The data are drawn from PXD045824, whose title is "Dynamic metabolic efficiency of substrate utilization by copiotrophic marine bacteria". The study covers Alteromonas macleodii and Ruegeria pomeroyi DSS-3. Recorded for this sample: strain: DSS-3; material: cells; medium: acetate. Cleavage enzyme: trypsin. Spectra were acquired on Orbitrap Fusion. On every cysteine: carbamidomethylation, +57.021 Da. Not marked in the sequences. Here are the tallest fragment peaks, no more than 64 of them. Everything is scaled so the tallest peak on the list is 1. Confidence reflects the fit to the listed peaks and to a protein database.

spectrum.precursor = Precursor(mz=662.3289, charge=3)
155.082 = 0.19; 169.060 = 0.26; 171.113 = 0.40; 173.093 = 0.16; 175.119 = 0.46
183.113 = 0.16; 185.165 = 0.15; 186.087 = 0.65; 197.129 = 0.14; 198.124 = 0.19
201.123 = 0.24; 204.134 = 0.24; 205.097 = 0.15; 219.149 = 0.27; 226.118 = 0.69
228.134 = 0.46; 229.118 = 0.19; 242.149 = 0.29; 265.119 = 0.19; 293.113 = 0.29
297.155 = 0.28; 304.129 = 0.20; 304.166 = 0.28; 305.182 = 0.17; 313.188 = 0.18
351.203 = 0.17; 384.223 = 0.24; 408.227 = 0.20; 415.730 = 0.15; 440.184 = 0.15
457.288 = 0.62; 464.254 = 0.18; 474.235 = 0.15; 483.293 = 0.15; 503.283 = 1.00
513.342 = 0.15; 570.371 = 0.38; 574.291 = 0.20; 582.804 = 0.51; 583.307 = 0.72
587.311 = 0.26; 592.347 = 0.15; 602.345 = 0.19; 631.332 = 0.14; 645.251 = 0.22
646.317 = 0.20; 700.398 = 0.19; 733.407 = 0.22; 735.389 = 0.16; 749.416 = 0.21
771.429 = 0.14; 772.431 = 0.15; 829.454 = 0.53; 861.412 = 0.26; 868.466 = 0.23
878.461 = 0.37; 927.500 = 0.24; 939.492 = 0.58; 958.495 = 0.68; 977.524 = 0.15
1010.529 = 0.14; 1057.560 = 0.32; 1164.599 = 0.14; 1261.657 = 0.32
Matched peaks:
169.060 b_2-NH3
175.119 y_1
186.087 b_2
304.166 FVG internal
440.184 YEF internal
457.288 y_4
570.371 y_5
631.332 y_12++
772.431 y_7
829.454 y_8
958.495 y_9
1057.560 y_10
1261.657 y_12
Sequences that fit:
1. ANYEFVGFVEGSDIPGKR (99%)
Precursor mass error: -2.1 ppm
Species: Ruegeria pomeroyi
Residues the ladder does not order: A1-N2, Y3-V6, G7-F8, S12-D13, P15-K17